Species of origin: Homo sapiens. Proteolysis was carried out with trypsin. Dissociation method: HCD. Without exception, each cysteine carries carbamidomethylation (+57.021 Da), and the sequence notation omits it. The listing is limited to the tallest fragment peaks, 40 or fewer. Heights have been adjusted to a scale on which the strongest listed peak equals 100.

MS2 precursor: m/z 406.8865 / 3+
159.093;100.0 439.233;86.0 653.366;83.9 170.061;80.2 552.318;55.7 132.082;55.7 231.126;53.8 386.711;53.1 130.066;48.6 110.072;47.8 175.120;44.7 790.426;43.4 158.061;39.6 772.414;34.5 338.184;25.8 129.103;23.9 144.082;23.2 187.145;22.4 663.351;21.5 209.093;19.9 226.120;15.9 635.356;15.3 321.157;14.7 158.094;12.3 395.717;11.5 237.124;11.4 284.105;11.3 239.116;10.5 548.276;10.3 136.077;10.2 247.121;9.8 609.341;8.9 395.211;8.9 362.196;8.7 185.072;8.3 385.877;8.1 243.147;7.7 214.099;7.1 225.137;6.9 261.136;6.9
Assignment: WNKHTLTYR [99%]
Mods: none | Molecular formula: C56H83N17O14 | Precursor error: +5.8 ppm | Cleavages seen: 6 of 8 | Taxon: Homo sapiens | Observed mass: 1217.638 Da
Identified fragments:
* 110.07 = imm. H
* 136.08 = imm. Y
* 158.09 = y1-NH3
* 159.09 = imm. W
* 175.12 = y1
* 239.12 = int. HT
* 243.15 = int. NK
* 284.11 = b2-NH3
* 321.16 = y2-NH3
* 338.18 = y2
* 386.71 = y6-H2O++
* 395.72 = y6++
* 439.23 = y3
* 548.28 = b4-H2O
* 552.32 = y4
* 635.36 = y5-H2O
* 653.37 = y5
* 772.41 = y6-H2O
* 790.43 = y6